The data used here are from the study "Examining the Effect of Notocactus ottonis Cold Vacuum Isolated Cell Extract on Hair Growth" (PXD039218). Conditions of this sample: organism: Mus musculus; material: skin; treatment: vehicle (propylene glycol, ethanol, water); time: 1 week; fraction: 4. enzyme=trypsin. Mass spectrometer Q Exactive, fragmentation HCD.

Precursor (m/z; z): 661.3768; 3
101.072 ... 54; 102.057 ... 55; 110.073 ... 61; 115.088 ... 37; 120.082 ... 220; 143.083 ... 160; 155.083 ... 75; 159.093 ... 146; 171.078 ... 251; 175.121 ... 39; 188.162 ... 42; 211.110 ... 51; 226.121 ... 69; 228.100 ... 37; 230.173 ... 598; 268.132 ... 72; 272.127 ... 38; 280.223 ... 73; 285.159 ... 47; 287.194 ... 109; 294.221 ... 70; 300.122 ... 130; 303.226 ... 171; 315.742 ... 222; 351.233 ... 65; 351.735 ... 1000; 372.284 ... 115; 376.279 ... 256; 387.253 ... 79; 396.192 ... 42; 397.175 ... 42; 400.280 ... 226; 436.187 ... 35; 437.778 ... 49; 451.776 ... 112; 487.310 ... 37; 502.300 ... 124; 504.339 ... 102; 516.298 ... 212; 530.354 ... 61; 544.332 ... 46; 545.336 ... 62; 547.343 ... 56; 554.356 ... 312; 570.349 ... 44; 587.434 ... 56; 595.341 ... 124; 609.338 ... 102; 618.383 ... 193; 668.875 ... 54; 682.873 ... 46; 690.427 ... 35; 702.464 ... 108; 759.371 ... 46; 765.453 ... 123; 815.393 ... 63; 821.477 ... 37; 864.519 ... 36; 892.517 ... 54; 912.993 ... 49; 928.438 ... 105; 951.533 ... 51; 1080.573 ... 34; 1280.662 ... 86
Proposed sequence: (tmt)-K(tmt)DAEEWFNQK(tmt) [very strong, 99%]
PTMs: a TMT 6/10/11-plex tag on the N-terminus, a TMT 6/10/11-plex tag on K1 and a TMT 6/10/11-plex tag on K10
Molecular formula: C82[13C]12H143N18[15N]3O25
Matched intensity: 51%
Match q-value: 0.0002
Precursor neutral mass: 1981.109 Da
Order taken from the database: none
Annotated peaks:
101.072: imm. Q
102.057: imm. E
120.082: imm. F
159.093: imm. W
230.173: cleaved tag
294.221: b1++
351.735: b2++
376.279: y1
387.253: b3++
451.776: b4++
487.310: y2-NH3
504.339: y2
516.298: b5++
587.434: b1
609.338: b6++
618.383: y3
682.873: b7++
702.464: b2
765.453: y4
951.533: y5
1080.573: y6
1280.662: y8